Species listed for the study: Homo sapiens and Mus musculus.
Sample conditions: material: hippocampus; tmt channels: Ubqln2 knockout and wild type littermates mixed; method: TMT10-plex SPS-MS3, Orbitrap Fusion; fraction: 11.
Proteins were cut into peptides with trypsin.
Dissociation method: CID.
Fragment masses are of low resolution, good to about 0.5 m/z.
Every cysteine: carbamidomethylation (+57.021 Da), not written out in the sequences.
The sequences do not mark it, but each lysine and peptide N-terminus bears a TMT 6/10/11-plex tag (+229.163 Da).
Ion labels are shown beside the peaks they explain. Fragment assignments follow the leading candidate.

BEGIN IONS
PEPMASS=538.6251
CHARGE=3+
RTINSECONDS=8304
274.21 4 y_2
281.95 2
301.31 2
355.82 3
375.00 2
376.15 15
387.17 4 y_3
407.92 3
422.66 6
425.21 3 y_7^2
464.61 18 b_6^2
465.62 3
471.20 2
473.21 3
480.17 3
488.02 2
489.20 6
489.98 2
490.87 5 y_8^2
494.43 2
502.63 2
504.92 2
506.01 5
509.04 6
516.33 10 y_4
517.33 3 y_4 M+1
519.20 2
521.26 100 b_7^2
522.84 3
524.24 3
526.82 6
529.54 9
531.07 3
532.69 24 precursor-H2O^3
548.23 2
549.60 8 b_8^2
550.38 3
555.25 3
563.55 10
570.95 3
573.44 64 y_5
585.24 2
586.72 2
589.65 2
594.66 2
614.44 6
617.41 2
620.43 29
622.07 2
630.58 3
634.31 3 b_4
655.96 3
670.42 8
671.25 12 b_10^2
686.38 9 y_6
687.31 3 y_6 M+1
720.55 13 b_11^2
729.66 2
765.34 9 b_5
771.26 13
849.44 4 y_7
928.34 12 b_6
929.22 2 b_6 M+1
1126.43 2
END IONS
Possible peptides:
1) M(ox)ISGMYLGEIVR: 0.95
PTMs: oxidation on M1
Formula: C68[13C]4H121N16[15N]O20S2
Measured neutral mass: 1612.853 Da